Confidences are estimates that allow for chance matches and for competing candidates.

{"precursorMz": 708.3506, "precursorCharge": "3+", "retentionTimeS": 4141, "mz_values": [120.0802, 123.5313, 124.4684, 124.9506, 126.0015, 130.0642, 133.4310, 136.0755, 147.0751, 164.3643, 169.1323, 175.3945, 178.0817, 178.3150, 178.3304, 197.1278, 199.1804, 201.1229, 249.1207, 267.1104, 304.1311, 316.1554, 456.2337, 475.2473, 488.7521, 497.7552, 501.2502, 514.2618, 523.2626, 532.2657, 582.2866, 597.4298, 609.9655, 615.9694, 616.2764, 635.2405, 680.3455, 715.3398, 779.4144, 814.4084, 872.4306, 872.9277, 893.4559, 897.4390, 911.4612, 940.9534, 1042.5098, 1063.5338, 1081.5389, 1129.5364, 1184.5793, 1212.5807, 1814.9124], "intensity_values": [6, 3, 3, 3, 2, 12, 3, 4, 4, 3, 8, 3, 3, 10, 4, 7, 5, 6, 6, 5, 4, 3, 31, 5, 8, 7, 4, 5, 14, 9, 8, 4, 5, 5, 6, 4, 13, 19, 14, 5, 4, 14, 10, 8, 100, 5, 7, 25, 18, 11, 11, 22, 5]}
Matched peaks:
501.25	y3 +YYR
616.28	y4 +D
715.34	y5 +V
814.41	y6 +V
911.46	y7 +P
456.23	y7++
1042.51	y8 +M
1129.54	y9 +S
680.35	b5
779.41	b6 +V
893.46	b7 +N
497.76	b8++ +T
1081.54	b9 +S
1212.58	b10 +M
488.75	b8-H2O++
1063.53	b9-H2O
532.27	b9-H2O++
1184.58	a10
169.13	PV-CO internal
197.13	PV internal
249.12	TF internal
120.08	immonium F
136.08	immonium Y
Best hit: RFQTFVNTSMPVVDYYR
How sure: almost certain, 99%
Next best: none in contention
Modified residues: none; Chemical formula: C97H143N25O27S; Theoretical neutral mass: 2122.0306 Da; Cleavages seen: 10 of 16; Precursor neutral mass: 2122.030 Da

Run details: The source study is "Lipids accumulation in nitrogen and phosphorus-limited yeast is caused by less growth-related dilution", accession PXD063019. Species in the dataset: Yarrowia lipolytica and Rhodotorula toruloides. Conditions of this sample: strain: IFO0880; material: cells; method: label-free data-dependent acquisition, Orbitrap Fusion Lumos. The protease used was trypsin. Fragmentation by HCD.